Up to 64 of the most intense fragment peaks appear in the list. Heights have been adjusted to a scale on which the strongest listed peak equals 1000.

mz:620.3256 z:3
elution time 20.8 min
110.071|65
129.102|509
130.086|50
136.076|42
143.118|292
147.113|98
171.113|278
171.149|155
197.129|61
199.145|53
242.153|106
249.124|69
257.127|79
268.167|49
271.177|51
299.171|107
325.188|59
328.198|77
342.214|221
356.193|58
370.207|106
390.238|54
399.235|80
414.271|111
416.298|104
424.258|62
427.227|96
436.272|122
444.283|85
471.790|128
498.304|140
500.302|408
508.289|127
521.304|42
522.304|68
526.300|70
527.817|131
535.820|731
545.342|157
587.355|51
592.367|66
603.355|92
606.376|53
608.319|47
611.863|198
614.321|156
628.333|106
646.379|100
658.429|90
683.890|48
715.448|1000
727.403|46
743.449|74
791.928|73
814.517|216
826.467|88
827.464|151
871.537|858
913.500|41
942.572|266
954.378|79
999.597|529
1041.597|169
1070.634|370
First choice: EFDTHLNDLKEIKEK, probability 90%
Precursor mass error: +4.2 ppm; Explained intensity: 12%; Protein's organism: Methanococcus maripaludis
Marked peaks: 110.071 [imm(H)] | 129.102 [y1-H2O] | 130.086 [y1-NH3] | 147.113 [y1] | 249.124 [a2] | 444.283 [y7^2] | 614.321 [precursor-H2O^3] | 646.379 [y5] | 683.890 [y11^2] | 791.928 [y13^2]

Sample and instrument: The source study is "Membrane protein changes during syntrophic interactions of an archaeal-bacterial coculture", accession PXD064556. Species in the dataset: Nitratidesulfovibrio vulgaris str. Hildenborough and Methanococcus maripaludis S2. Recorded for this sample: treatment: monoculture; material: whole cells; medium: CCMA medium, anaerobic, 37 °C; time: stationary phase. Digestion protease: trypsin. Acquisition details: instrument Orbitrap Exploris 480, fragmentation HCD.